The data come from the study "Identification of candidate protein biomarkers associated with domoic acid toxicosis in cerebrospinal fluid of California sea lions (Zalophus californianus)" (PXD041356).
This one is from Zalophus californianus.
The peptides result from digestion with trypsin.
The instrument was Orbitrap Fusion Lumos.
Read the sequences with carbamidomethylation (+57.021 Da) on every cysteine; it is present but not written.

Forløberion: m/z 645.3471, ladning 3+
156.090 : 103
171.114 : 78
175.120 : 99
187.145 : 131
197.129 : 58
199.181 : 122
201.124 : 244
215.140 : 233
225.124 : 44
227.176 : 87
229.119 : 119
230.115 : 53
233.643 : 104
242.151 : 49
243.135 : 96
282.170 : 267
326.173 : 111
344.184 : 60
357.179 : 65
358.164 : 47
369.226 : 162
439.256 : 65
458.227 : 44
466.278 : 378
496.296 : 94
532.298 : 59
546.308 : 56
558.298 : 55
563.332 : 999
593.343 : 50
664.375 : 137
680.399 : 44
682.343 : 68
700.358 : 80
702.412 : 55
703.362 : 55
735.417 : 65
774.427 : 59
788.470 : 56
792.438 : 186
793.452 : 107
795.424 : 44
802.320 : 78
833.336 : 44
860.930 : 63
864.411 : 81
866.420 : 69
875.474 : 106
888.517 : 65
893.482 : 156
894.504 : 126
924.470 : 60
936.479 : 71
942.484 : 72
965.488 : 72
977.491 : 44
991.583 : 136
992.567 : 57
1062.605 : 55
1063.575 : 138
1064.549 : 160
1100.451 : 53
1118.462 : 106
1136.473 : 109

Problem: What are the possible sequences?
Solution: ELTLQDLEVTGATPPPPR, confident, 99%

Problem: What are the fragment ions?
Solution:
ion	m/z
y(5)	563.33
y(4)	466.28
y(5)^2	282.17
internal-VT	201.12
a(2)	215.14
y(8)	792.44
y(3)	369.23
y(9)	893.48
y(6)	664.38
internal-DL	229.12
b(3)-18	326.17
y(9)-18	875.47
y(4)^2	233.64
y(1)	175.12
b(2)	243.14
b(6)	700.36
b(8)	942.48
b(6)-18	682.34
y(7)	735.42
b(4)-18	439.26
internal-LQD	357.18
b(3)	344.18
b(8)-18	924.47
y(8)-18	774.43
y(10)	992.57
y(5)-17	546.31
internal-TGA	230.12
internal-LQ	242.15
internal-DLE	358.16
internal-TLQD	458.23
b(2)-18	225.12
b(7)-18	795.42

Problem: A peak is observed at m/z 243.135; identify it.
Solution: For m/z 243.135, the assignment is b(2): the first 2 residues (EL), charge 1+.